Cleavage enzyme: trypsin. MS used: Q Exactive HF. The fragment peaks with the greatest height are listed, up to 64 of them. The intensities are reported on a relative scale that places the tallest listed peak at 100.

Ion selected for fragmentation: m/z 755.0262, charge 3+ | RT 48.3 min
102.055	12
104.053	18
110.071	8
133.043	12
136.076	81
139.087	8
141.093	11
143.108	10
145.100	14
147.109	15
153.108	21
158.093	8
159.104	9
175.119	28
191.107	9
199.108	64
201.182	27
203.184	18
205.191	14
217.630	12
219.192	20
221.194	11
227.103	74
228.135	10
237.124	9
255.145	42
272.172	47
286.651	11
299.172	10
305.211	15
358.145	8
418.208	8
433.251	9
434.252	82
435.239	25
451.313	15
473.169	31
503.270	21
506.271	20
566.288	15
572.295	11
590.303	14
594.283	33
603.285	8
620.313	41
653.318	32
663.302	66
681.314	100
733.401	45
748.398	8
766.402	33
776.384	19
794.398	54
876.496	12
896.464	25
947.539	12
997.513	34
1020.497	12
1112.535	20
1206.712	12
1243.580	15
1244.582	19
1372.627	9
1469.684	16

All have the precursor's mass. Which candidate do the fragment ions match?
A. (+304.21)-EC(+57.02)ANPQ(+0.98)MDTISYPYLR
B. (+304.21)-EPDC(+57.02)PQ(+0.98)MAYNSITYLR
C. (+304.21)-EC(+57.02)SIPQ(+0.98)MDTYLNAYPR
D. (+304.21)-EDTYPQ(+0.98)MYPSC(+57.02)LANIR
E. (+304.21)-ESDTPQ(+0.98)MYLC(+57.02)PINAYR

Candidate C: (+304.21)-EC(+57.02)SIPQ(+0.98)MDTYLNAYPR.

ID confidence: very high
Annotated peaks: 102.055 imm. E; 104.053 imm. M; 133.043 imm. C(cam); 136.076 imm. Y; 158.093 y1-NH3; 175.119 y1; 199.108 internal PQ(+0.98)-CO; 227.103 internal PQ(+0.98); 228.135 internal LN; 255.145 y2-NH3; 272.172 y2; 299.172 internal LNA; 305.211 intact tag; 358.145 internal PQ(+0.98)M; 418.208 y3-NH3; 434.252 b1; 435.239 y3; 473.169 internal PQ(+0.98)MD; 506.271 y4; 566.288 a2; 594.283 b2; 603.285 y5-NH3; 620.313 y5; 653.318 a3; 663.302 b3-H2O; 681.314 b3; 733.401 y6; 776.384 b4-H2O; 794.398 b4; 896.464 y7; 997.513 y8; 1020.497 b6; 1112.535 y9; 1243.580 y10; 1244.582 y10+i; 1372.627 y11; 1469.684 y12